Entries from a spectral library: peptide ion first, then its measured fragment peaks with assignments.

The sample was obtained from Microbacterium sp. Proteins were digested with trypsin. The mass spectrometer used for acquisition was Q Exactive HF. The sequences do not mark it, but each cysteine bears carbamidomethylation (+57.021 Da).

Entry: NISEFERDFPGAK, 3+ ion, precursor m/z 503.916
110.072 7
112.087 2 imm. R-17
115.087 2
120.081 88 imm. F
127.087 2 int PG-28
129.102 35 y1-18
130.086 30 y1-17
130.097 2
136.075 12
138.091 2 y3^2+
141.102 19
143.118 2
147.113 34 y1
155.081 7 int PG
155.118 27
157.109 1
157.135 2
169.062 1
171.076 2
175.119 18
183.113 29
186.124 1
189.087 8 int SE-28
191.117 10
197.129 2
200.139 100 a2
201.124 5 y2-17
204.134 2
211.108 2 b2-17
217.082 8 int SE
218.150 9 y2
225.122 2
226.119 5 int PGA
228.134 12 b2
240.097 2
275.171 8 y3
281.113 7
372.224 22 y4
519.291 10 y5
523.263 7
636.347 3
641.801 5 y11^2+
749.431 2
764.318 11
883.399 6
911.389 11
919.461 2 y8
1065.463 8
1066.497 5
1108.504 5
1136.503 8
Confidence: very strong, 99%

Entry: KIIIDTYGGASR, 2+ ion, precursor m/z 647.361
102.056 6
110.072 9
120.081 79
129.102 100
175.119 14 y1
177.102 15
197.165 19
199.180 5
219.149 15
227.176 5
231.097 6
241.082 6
242.186 8 b2
270.109 4
355.271 7 b3
401.759 4
447.230 5 y5
610.290 4 y6
672.363 6
711.336 8 y7
714.390 26
826.363 24 y8
939.456 29 y9
983.487 6
1047.491 7
1052.542 44 y10
1165.615 9 y11
Confidence: very strong, 99%

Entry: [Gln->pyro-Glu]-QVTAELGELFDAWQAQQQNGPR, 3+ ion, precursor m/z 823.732
173.093 39 int TA
175.120 10 y1
183.113 11 a2
187.072 25 int GE
200.104 7 int QA
201.087 88 int AE
211.107 7 b2
243.136 9 int EL
258.124 8 int AW
263.103 12 int FD
272.170 9 y2
294.143 61 b3-18
300.156 45 int ELG
302.135 56 int TAE
312.156 94 b3
315.146 9 int WQ
329.194 38 y3
334.140 10 int FDA
337.188 30
355.197 10 a4
365.181 80 b4-18
376.188 12 int LFD
383.194 86 b4
429.201 8 int ELGE
443.236 33 y4
512.237 62 b5
571.295 34 y5
625.327 7 b6
682.335 10 b7
699.357 36 y6
819.374 8
827.412 53 y7
881.421 10 y8-17
898.450 100 y8
1026.507 70 y9
1212.588 46 y10
1284.635 11
1398.672 9 y12
1399.669 24
1546.730 10
Confidence: very strong, 99%